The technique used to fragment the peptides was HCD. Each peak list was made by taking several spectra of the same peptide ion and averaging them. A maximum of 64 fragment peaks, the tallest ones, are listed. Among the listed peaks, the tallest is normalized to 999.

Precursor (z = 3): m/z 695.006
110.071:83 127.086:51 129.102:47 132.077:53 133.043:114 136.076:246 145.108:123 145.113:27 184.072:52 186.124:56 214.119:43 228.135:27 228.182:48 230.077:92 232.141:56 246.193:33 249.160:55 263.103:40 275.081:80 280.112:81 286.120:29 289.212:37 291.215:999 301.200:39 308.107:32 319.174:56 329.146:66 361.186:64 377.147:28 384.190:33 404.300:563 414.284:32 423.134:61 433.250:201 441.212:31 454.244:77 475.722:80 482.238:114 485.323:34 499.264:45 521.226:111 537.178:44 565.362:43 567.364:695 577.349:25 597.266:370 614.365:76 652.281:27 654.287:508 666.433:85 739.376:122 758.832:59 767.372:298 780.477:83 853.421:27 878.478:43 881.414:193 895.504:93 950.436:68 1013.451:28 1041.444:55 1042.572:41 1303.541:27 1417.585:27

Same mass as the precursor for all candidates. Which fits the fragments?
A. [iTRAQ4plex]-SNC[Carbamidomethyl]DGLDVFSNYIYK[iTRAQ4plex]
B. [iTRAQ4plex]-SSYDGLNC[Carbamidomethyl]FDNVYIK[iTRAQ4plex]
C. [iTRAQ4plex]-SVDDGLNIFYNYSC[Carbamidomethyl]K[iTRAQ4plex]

B fits best.

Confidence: 99%
Annotated peaks: immonium C(cam) (133.043), immonium Y (136.076), intact tag (145.108), int(NV-CO) (186.124), int(NV) (214.119), int(LN) (228.135), int(DN) (230.077), b1 (232.141), int(FD) (263.103), int(NC[Carbamidomethyl]) (275.081), int(C[Carbamidomethyl]F-CO) (280.112), y1 (291.215), int(C[Carbamidomethyl]F) (308.107), b2 (319.174), int(DNV) (329.146), int(FDN) (377.147), y2 (404.300), int(C[Carbamidomethyl]FD) (423.134), a3 (454.244), b3 (482.238), int(NC[Carbamidomethyl]FD) (537.178), y3 (567.364), b4 (597.266), b5 (654.287), y4 (666.433), a6 (739.376), b6 (767.372), y5 (780.477), a7 (853.421), y6-NH3 (878.478), b7 (881.414), y6 (895.504), a8 (1013.451), b8 (1041.444), y7 (1042.572), b10 (1303.541), b11 (1417.585)